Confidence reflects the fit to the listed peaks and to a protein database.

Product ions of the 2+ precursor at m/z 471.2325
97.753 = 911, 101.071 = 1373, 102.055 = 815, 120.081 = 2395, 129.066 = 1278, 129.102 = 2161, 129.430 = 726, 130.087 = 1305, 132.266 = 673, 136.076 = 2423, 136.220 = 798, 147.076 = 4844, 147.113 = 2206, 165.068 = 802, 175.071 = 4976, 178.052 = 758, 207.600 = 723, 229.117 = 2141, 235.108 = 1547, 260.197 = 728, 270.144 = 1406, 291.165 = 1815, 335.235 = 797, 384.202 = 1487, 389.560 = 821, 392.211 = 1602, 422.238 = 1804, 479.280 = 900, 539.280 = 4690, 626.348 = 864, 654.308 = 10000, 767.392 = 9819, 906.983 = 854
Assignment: SSLDFTSGK
Estimated probability: 0.99
Competing matches: -
Chemical formula: C40H64N10O16; Calculated mass: 940.4502 Da; Precursor mass error: +0.3 ppm; Source protein: TonB-dependent receptor (Fjoh_3901, A5FD15); Location: 451-459; Cleavage: one end was not made by the enzyme; Order not fixed by the main ion series: S7-G8
Fragment assignments: 147.11 y1 +K; 291.17 y3 +SG; 392.21 y4 +T; 539.28 y5 +F; 270.14 y5²⁺; 654.31 y6 +D; 767.39 y7 +L; 384.20 y7²⁺; 175.07 b2 +SS; 129.10 y1-H2O; 130.09 y1-NH3; 147.08 a2; 229.12 int(LD); 120.08 imm. F

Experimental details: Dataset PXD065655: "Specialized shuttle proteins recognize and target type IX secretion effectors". In terms of species, the sample is from Flavobacterium johnsoniae. Recorded for this sample: strain: CJ1827 (streptomycin-resistant derivative of ATCC 17061); material: cell lysate; medium: Casitone Yeast Extract (CYE); extract: anti-GFP co-immunoprecipitation after DSSO cross-linking. Digestion was done with trypsin. MS/MS acquired on Q Exactive Plus. The software merged each recognised isotope cluster into one peak at charge 1.